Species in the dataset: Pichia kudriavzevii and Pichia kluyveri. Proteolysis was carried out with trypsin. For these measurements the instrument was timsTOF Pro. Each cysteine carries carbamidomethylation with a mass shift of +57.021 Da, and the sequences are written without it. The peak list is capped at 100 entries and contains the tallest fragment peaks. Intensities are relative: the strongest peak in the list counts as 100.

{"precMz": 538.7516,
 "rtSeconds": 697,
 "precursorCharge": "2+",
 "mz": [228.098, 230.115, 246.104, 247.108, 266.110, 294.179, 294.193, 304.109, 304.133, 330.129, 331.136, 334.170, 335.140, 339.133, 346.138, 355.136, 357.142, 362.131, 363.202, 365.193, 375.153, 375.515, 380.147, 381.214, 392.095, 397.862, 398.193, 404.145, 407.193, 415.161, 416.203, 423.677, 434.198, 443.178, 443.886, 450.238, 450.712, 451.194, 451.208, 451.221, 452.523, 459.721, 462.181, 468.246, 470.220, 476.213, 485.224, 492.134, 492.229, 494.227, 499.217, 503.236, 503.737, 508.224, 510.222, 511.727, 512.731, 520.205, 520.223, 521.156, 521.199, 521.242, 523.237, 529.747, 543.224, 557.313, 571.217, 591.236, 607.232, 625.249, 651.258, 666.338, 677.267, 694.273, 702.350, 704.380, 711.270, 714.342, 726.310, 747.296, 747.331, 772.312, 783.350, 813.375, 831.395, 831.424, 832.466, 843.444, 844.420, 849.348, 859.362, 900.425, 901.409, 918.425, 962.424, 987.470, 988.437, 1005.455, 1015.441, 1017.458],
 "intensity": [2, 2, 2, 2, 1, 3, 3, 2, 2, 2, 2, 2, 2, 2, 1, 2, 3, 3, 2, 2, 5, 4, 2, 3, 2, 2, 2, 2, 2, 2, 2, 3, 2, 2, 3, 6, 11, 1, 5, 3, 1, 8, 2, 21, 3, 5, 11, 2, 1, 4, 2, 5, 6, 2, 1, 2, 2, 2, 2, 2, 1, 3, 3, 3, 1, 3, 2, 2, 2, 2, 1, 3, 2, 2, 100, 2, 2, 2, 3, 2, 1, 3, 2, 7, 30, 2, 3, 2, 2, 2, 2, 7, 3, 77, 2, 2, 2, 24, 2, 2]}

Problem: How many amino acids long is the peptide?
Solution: A total of 10 residues.

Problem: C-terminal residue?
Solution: Lysine, i.e. K.

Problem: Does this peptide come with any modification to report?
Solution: No reportable modification.

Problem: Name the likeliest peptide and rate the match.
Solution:
1. ASSEYASSFK, 0.99

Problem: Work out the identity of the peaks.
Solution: b3-H2O = 228.098; b3 = 246.104; y2 = 294.179; b4-H2O = 357.142; y3-H2O = 363.202; b4 = 375.153; internal SEY = 380.147; y3 = 381.214; y7-H2O++ = 407.193; y7++ = 416.203; y4-H2O = 450.238; y8-H2O++ = 450.712; y8-NH3++ = 451.194; y4-NH3 = 451.221; y8++ = 459.721; y4 = 468.246; y9-H2O++ = 494.227; y9++ = 503.236; y9++ isotope = 503.737; b5-H2O = 520.205; p-H2O++ = 529.747; b6-H2O = 591.236; y6 = 702.350; y7-H2O = 813.375; y7 = 831.395; y8-H2O = 900.425; y8-NH3 = 901.409; y8 = 918.425; y9-NH3 = 988.437; y9 = 1005.455

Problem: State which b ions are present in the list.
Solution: b3 and b4.

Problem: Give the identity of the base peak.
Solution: m/z 702.350, ion y6, the last 6 residues (YASSFK), charge 1+.